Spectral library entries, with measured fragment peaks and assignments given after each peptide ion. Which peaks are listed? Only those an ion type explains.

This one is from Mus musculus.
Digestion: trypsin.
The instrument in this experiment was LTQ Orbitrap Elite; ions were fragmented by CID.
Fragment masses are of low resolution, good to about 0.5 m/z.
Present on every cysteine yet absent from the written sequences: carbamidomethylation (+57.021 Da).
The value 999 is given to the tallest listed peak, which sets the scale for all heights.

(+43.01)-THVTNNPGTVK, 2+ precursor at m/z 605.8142
246.3 87 y2+
264.2 122 b2-H2O+
282.2 287 b2+
347.4 74 y3+
381.3 502 b3+
482.4 71 b4+
501.5 198 y5+
534.2 99 y10++
579.4 44 b5-NH3+
596.6 341 prec-H2O++
615.4 112 y6+
729.5 151 y7+
830.6 999 y8+
831.6 210 y8+ isotope
929.6 364 y9+
930.8 113 y9+ isotope
1064.6 143 b10+
Probability correct: 0.90